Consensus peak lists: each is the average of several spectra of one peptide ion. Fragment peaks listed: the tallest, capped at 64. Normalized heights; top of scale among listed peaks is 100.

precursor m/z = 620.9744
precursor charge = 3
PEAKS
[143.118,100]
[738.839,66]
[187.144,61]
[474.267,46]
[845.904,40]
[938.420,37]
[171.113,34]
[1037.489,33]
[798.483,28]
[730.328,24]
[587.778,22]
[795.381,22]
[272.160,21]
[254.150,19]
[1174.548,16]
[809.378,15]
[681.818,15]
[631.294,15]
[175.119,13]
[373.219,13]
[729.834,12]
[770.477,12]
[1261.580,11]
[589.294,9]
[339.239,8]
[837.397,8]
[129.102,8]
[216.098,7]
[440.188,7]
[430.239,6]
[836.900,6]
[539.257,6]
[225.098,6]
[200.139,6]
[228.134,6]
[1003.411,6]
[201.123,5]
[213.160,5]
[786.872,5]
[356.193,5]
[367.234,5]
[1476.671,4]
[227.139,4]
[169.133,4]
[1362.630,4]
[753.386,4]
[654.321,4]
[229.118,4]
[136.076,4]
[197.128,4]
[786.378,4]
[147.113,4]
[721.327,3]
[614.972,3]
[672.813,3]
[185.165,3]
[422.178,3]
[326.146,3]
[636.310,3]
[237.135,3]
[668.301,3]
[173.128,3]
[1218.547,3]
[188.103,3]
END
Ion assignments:
y1: 175.119
y3: 373.219
y4: 474.267
y5: 589.294
y6: 809.378
y7: 938.420
y8: 1037.489
y9: 1174.548
y9^2+: 587.778
y10: 1261.580
y10^2+: 631.294
y11: 1362.630
y11^2+: 681.818
y12: 1476.671
y12^2+: 738.839
y13^2+: 795.381
y14^2+: 845.904
b2: 171.113
b3: 272.160
y3-NH3: 356.193
y11-H2O^2+: 672.813
y12-H2O^2+: 729.834
y12-NH3^2+: 730.328
y13-H2O^2+: 786.378
y13-NH3^2+: 786.872
y14-H2O^2+: 836.900
y14-NH3^2+: 837.397
b3-H2O: 254.150
b4-H2O: 367.234
a2: 143.118
p-H2O^3+: 614.972
internal-NT-CO: 188.103
internal-IN-CO: 200.139
internal-VE-CO: 201.123
internal-NT: 216.098
internal-SH: 225.098
internal-IN: 228.134
internal-VE: 229.118
internal-HV: 237.135
internal-TSH: 326.146
internal-NTSH: 440.188
imm. Y: 136.076
Peptide candidates:
1. GITINTSHVEY(+57.02)DTPTR | 0.99
Chemical formula: C79H125N23O29
Theoretical neutral mass: 1859.9014 Da
Cleavages seen: 13 of 15

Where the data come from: Sample source (organism): Escherichia coli. The spectra were recorded with HCD fragmentation.